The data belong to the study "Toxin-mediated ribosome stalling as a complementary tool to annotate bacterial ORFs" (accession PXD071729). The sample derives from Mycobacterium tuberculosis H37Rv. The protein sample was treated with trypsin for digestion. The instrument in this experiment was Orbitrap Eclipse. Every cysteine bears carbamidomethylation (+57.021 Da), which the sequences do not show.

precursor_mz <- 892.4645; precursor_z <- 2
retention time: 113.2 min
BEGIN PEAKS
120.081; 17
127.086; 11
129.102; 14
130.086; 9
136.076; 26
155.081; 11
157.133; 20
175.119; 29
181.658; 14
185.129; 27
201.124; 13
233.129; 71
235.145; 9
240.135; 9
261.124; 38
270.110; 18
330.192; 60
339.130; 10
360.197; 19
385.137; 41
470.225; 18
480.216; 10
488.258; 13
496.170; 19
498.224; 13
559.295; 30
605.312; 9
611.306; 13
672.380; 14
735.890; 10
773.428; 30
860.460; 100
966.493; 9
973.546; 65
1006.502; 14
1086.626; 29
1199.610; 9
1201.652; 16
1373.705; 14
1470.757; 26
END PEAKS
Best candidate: LAEPGDDLLSTIAQANR
Confidence: confident, 99%
Close rivals: n/a
Mods: none; Precursor mass error: +1.8 ppm; Share of listed intensity explained: 61%; Source protein: Putative cytochrome P450 141 (cyp141, P9WPL7); Position in protein: 199-215; Taxon: Mycobacterium tuberculosis
Peak annotations:
127.086	internal-PG-28
155.081	internal-PG
157.133	a2
175.119	y1
185.129	b2
201.124	internal-LS
270.110	internal-PGD
360.197	y3
385.137	internal-PGDD
488.258	y4
498.224	internal-PGDDL
559.295	y5
611.306	internal-PGDDLL
672.380	y6
735.890	y14^2
773.428	y7
860.460	y8
973.546	y9
1086.626	y10
1201.652	y11
1373.705	y13
1470.757	y14